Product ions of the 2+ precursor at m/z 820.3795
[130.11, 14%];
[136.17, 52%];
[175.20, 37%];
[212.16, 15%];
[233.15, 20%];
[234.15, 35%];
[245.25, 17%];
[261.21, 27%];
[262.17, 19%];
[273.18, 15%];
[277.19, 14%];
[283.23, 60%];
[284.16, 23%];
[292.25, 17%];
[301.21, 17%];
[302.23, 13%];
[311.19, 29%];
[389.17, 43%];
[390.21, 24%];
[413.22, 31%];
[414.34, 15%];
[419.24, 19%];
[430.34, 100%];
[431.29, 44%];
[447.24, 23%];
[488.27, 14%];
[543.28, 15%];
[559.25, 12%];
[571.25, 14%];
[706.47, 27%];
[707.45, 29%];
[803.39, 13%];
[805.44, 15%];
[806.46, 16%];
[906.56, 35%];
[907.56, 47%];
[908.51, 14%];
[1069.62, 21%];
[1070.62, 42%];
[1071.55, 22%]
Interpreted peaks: 175.20 y1+ +R, 430.34 y4+ +PGT, 559.25 y5+ +E, 706.47 y6+ +F, 805.44 y7+ +V, 906.56 y8+ +T, 1069.62 y9+ +Y, 262.17 b2+ +NF, 571.25 b5+ +GDH, 245.25 b2-NH3+, 301.21 b3-H2O+, 234.15 a2+, 543.28 a5+, 136.17 immonium Y
Shortlist:
* NFGDHYTVFEPGTR	high, 99%
Molecular formula: C74H102N20O23
Bonds covered: 8 of 13
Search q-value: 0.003
Source protein: Isocitrate dehydrogenase [NAD] subunit gamma, mitochondrial (410396, A0A7M7R6P0)
Position in protein: 295-308
Organism: Apis mellifera
Neutral mass: 1638.744 Da

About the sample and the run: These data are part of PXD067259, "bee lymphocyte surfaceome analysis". Sample from Apis mellifera. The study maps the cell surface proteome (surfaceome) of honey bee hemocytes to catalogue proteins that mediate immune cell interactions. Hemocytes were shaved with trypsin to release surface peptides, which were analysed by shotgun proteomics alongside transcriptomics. Protease for the digest: trypsin. Fragmentation: HCD; instrument: Orbitrap Exploris 240. Fragment m/z values are accurate only to about 0.5.